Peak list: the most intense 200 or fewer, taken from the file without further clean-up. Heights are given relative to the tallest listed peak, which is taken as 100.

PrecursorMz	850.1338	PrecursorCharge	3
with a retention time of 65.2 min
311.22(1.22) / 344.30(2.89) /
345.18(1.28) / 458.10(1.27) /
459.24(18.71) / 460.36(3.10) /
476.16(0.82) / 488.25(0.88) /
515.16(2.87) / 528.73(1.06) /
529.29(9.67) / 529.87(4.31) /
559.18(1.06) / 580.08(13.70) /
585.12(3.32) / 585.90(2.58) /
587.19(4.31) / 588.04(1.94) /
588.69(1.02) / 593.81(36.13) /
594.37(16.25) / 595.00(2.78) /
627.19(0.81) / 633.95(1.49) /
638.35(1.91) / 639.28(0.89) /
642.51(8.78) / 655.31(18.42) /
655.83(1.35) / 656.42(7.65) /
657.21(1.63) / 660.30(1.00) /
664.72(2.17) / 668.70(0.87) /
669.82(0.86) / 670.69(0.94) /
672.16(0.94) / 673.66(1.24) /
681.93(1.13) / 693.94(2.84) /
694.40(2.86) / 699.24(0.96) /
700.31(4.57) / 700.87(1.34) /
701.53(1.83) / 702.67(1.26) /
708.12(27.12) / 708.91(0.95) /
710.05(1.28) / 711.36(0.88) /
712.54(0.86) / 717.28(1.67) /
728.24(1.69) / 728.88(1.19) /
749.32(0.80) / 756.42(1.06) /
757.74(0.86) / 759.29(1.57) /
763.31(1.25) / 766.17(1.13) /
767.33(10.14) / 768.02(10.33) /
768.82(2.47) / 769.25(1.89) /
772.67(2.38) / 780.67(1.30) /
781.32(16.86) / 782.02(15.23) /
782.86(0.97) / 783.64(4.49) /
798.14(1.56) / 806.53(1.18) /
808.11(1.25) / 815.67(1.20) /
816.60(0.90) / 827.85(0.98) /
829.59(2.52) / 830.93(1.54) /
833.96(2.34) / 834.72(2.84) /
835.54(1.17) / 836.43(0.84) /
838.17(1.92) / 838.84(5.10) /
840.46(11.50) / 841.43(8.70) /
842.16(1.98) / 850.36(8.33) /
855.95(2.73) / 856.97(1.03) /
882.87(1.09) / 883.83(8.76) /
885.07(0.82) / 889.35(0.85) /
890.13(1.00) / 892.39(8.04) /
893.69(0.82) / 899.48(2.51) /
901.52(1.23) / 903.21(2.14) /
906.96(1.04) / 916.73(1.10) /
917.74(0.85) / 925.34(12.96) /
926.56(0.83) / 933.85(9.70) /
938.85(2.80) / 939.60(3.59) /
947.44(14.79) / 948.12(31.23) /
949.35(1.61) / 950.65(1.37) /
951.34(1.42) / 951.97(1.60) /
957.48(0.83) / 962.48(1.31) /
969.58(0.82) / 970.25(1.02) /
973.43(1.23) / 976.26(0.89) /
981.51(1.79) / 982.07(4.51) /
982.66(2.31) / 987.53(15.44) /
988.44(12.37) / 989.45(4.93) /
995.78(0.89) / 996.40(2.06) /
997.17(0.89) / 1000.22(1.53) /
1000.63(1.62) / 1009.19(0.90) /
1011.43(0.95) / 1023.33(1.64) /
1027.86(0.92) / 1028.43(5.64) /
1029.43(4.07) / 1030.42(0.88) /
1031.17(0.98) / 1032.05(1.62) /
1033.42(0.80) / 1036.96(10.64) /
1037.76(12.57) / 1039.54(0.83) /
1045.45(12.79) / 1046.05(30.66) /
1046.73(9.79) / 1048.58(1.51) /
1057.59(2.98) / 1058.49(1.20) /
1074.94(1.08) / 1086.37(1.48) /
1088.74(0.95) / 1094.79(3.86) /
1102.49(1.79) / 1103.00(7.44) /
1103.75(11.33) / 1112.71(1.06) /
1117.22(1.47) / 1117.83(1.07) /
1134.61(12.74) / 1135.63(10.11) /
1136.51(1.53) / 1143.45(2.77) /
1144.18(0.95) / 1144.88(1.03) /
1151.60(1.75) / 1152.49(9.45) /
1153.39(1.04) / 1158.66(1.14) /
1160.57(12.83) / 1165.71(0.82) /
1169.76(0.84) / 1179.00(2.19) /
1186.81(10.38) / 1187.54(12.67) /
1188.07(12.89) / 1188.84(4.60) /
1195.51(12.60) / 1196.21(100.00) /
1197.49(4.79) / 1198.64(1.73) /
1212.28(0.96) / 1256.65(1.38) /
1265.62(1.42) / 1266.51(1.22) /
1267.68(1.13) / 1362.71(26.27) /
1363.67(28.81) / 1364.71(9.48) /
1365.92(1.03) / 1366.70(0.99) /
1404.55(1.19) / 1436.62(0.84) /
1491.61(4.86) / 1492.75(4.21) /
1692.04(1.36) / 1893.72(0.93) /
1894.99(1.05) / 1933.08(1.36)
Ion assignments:
655.31	y6
840.46	y8 +GQ
987.53	y9 +F
1134.61	y10 +F
1362.71	y12 +PM
1491.61	y13 +E
925.34	y14(2+) +K[+229.1629]
344.30	b1 +[+229.1629]-N
587.19	b3 +DQ
700.31	b4 +L
1057.59	b5 +K[+229.1629]
529.29	b5(2+)
1186.81	b6 +E
593.81	b6(2+)
642.51	b7(2+) +P
708.12	b8(2+) +M
781.32	b9(2+) +F
883.83	b11(2+) +FG
947.44	b12(2+) +Q
1152.49	b16(2+)
1188.07	b17(2+) +A
459.24	y4 or b2
1045.45	y16(2+) or b14(2+)
588.04	b3 13C
988.44	y9 13C
1058.49	b5 13C
1135.63	y10 13C
1492.75	y13 13C
Sequence: [+229.1629]-NDQLK[+229.1629]EPMFFGQPVNVAR
ID confidence: 0.99
Formula: C109[13C]8H184N28[15N]2O31S; Calculated mass: 2547.3674 Da; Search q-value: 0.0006; From protein: Ribonucleoside-diphosphate reductase 1 subunit beta (nrdB, P69925); Location: 11-28; Organism: Escherichia coli; Measured neutral mass: 2547.380 Da; Order not shown by the fragments: D2-Q3, P13-V16

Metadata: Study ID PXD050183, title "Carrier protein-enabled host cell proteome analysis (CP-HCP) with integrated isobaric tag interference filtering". The sample material stems from Escherichia coli. Sample details: strain: DH5-alpha; material: cell lysate digest; medium: LB broth. Digestion protease: trypsin. Recorded with CID fragmentation (instrument: Orbitrap Fusion). Fragment masses are of low resolution, good to about 0.5 m/z.